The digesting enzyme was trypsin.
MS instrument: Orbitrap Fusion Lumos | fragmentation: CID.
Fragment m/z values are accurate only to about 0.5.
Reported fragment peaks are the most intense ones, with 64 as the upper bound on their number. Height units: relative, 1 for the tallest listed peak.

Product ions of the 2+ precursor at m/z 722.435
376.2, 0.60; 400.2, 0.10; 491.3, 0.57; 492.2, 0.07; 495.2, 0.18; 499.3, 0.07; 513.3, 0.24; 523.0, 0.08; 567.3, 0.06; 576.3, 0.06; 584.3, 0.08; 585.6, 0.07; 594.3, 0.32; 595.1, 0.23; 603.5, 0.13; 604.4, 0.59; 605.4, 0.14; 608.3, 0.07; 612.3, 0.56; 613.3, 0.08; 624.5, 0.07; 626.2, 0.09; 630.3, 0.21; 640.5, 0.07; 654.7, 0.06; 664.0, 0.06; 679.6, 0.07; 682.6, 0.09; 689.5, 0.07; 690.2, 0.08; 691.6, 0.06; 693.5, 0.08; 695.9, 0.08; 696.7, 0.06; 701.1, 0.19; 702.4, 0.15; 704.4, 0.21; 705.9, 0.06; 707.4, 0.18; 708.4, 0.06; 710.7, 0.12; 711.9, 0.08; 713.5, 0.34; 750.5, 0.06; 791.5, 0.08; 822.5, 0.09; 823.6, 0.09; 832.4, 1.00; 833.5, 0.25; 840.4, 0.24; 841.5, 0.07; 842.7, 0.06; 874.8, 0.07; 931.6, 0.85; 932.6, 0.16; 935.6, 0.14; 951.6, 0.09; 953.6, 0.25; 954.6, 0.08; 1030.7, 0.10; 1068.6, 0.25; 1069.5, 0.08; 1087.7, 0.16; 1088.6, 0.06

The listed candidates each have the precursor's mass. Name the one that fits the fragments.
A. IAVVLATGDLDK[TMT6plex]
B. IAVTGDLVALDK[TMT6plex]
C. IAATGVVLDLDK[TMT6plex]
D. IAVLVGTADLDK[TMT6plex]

Candidate C: IAATGVVLDLDK[TMT6plex]. b and y ions matched to peaks: 8 for A, 7 for B, 14 for C and 8 for D.

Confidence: 99%
Identified fragments: y1 at 376.2; y2 at 491.3; y3 at 604.4; y5 at 832.4; y6 at 931.6; y7 at 1030.7; y8 at 1087.7; y10++ at 630.3; b6 at 513.3; b7 at 612.3; b9 at 840.4; b10 at 953.6; b11 at 1068.6; b6-H2O at 495.2; b8-H2O at 707.4; b9-H2O at 822.5; b10-H2O at 935.6; prec-H2O++ at 713.5; y2 M+1 at 492.2; y3 M+1 at 605.4; b7 M+1 at 613.3; b8-H2O M+1 at 708.4; y5 M+1 at 833.5; b9 M+1 at 841.5; y6 M+1 at 932.6; b10 M+1 at 954.6; b11 M+1 at 1069.5; y8 M+1 at 1088.6